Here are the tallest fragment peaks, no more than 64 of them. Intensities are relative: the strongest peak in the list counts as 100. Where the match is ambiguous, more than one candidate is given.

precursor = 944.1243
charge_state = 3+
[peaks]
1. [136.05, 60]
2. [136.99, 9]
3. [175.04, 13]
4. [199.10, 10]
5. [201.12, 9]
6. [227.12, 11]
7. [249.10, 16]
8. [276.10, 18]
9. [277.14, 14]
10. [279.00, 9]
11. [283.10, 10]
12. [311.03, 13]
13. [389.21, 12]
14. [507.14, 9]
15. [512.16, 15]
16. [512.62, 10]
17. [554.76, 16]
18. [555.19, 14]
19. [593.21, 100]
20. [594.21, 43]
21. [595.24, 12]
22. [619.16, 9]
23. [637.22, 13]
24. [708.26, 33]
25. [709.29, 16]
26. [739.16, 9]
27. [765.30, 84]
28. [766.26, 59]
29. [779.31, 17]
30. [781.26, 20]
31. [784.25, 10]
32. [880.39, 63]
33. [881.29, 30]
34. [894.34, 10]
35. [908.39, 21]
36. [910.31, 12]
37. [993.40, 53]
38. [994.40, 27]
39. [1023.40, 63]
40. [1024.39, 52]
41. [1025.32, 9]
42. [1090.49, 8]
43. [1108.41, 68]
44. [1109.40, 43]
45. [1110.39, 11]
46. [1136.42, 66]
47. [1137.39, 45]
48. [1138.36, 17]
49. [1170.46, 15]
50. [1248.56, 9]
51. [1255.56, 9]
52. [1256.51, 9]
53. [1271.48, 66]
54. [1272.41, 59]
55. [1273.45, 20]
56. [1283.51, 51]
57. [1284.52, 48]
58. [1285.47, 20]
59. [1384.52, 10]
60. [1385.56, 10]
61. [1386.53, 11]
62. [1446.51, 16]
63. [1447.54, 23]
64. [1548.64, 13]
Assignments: y1 +R 175.04; y2 +T 276.10; y3 +I 389.21; y5 +GF 593.21; y7 +GD 765.30; y8 +D 880.39; y9 +L 993.40; y10 +D 1108.41; y10^2 554.76; y11 +Y 1271.48; y12 +I 1384.52; b6 637.22; b8 +AA 779.31; b9 +E 908.39; b10 +D 1023.40; b10^2 512.16; b11 +I 1136.42; b12 +F 1283.51; b13 +Y 1446.51; y10-H2O 1090.49; b6-H2O 619.16; b16-H2O^2 910.31; y6 or b7 708.26; imm. Y 136.05; y5 M+1 594.21; y8 M+1 881.29; y9 M+1 994.40; b10 M+1 1024.39; y10 M+1 1109.40; b11 M+1 1137.39; y11 M+1 1272.41; b12 M+1 1284.52; y12 M+1 1385.56
Likeliest peptide: LEGVTHAAEDIFYIYDLDGDGFITR
Match probability: 99%
Chemical formula: C129H188N30O42 | Share of listed intensity explained: 74% | Backbone bonds with an ion: 16 of 24 | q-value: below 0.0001 | Taxon: Trichodesmium erythraeum | Precursor neutral mass: 2829.351 Da

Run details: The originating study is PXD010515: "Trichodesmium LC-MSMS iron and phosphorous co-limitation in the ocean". The material is from Trichodesmium erythraeum IMS101. Recorded for this sample: strain: IMS101. Protease used: trypsin. What were the spectra measured on? Orbitrap Fusion. Fragment masses are of low resolution, good to about 0.5 m/z.